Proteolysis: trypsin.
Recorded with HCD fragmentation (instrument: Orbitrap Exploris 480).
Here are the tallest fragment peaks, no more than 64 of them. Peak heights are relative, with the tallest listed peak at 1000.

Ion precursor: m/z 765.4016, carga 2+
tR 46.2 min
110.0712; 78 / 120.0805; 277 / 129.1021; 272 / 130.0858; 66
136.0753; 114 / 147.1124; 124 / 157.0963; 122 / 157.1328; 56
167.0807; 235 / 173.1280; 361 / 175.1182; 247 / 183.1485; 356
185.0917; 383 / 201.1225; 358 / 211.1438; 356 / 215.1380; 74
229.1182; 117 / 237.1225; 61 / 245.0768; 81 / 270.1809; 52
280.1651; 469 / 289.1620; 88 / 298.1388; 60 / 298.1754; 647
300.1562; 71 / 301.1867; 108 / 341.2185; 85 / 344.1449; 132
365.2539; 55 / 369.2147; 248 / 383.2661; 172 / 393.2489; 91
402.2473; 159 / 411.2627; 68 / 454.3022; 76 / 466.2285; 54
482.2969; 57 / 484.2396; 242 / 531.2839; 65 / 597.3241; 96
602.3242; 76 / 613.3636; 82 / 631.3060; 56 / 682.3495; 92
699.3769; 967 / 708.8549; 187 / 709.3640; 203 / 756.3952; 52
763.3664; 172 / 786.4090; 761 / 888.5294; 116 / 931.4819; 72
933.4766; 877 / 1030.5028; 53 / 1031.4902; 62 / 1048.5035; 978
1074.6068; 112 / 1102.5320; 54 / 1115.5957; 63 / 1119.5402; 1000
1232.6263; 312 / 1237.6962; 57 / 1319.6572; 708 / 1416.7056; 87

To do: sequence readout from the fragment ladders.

For the precursor at m/z 765.4016 in charge state 2+, the neutral mass is 1528.789 Da.

The y ions, taken from the C-terminus, build up from water plus a proton (19.018):
y1 175.1182: +156.1004 = R
y2 289.1620: +114.0438 = N
y3 402.2473: +113.0853 = L/I
y4 531.2839: +129.0366 = E
y5 602.3242: +71.0403 = A
y6 699.3769: +97.0527 = P
y7 786.4090: +87.0321 = S
y8 933.4766: +147.0676 = F
y9 1048.5035: +115.0269 = D
y10 1119.5402: +71.0367 = A
y11 1232.6263: +113.0861 = L/I
y12 1319.6572: +87.0309 = S
y13 1416.7056: +97.0484 = P
Intact peptide (MH+) less the final y ion: 113.09 = L/I

b series (read from the N-terminus; start 1.007, a proton):
b2 211.1438: +210.1365 = a gap that fits L/I + P (order open)
b3 298.1754: +87.0316 = S
b4 411.2627: +113.0873 = L/I
b5 482.2969: +71.0342 = A
b6 597.3241: +115.0272 = D

So the match is LPSLADFSPAEINR, and its mass works out to 1528.789 Da. Note that the steps do not separate L from I.

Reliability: 99%
Peak identities:
120.0805 immonium F
157.0963 int. PS-CO
167.0807 int. PS-H2O
173.1280 int. SL-CO
175.1182 y1
183.1485 a2
185.0917 int. PS
201.1225 int. SL
211.1438 b2
270.1809 a3
280.1651 b3-H2O
289.1620 y2
298.1388 int. PAE
298.1754 b3
300.1562 int. LAD
369.2147 int. PSLA
383.2661 a4
393.2489 b4-H2O
402.2473 y3
411.2627 b4
454.3022 a5
482.2969 b5
484.2396 int. PSLAD
531.2839 y4
597.3241 b6
602.3242 y5
631.3060 int. PSLADF
682.3495 y6-NH3
699.3769 y6
708.8549 y13²⁺
756.3952 precursor-H2O²⁺
786.4090 y7
933.4766 y8
1048.5035 y9
1119.5402 y10
1232.6263 y11
1319.6572 y12
1416.7056 y13